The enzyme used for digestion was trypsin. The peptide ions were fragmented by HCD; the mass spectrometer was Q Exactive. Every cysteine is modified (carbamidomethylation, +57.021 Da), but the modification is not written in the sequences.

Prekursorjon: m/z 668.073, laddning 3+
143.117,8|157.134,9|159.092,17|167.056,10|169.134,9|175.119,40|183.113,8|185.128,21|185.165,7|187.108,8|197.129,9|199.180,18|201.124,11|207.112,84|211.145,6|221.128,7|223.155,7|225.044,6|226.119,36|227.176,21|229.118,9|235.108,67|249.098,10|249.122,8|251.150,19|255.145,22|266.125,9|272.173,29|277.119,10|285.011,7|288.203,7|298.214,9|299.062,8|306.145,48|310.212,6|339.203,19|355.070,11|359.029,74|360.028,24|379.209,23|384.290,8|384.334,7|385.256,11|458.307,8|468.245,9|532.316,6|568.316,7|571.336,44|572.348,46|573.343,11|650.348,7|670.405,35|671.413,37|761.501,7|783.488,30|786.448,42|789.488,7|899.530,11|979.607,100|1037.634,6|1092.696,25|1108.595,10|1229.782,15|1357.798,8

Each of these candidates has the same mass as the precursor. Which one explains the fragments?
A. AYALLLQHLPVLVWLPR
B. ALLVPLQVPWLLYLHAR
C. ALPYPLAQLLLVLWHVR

A
Tally of matched b and y ions: 11 for A, 3 for B and 2 for C.

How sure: secure
Peak identities:
- 175.119: y1+
- 272.173: y2+
- 385.256: y3+
- 571.336: y4+
- 670.405: y5+
- 783.488: y6+
- 979.607: y8+
- 1092.696: y9+
- 235.108: b2+
- 306.145: b3+
- 532.316: b5+
- 255.145: y2-NH3+
- 207.112: a2+
- 157.134: AL-CO internal
- 169.134: PV-CO internal
- 185.128: AL internal
- 197.129: PV internal
- 199.180: LL-CO internal
- 211.145: LP internal
- 223.155: HL-CO internal
- 227.176: LL internal
- 251.150: HL internal
- 266.125: QH internal
- 298.214: ALL internal
- 310.212: LPV internal
- 379.209: LQH internal
- 159.092: imm(W)